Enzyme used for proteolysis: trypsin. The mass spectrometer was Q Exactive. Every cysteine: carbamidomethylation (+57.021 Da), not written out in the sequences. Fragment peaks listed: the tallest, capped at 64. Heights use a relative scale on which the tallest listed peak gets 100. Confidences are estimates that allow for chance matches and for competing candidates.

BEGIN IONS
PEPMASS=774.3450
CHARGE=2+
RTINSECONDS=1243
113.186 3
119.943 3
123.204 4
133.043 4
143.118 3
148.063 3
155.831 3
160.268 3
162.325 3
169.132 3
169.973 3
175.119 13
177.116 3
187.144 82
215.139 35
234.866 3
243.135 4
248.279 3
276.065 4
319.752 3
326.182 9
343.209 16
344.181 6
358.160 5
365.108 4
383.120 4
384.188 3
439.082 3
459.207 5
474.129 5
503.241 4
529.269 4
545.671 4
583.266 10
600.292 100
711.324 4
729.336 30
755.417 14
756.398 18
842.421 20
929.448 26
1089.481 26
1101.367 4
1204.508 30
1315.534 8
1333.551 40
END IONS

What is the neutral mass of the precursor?
Mass (neutral) 1546.675 Da, computed as (m/z − 1.00728) × 2.

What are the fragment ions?
- 175.12: y_1+ +R
- 343.21: y_3+ +PA
- 503.24: y_4+ +C
- 600.29: y_5+ +P
- 729.34: y_6+ +E
- 842.42: y_7+ +L
- 929.45: y_8+ +S
- 1089.48: y_9+ +C
- 1204.51: y_10+ +D
- 1333.55: y_11+ +E
- 215.14: b_2+ +TL
- 344.18: b_3+ +E
- 459.21: b_4+ +D
- 326.18: y_3-NH3+
- 583.27: y_5-NH3+
- 711.32: y_6-H2O+
- 1315.53: y_11-H2O+
- 187.14: a_2+
- 243.14: int. LE
- 276.07: int. DC
- 358.16: int. LED
- 133.04: immonium C(cam)

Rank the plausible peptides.
TLEDCSLEPCPAR, 99%

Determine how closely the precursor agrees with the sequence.
By calculation the m/z is 774.3451, which means an error of -0.1 ppm.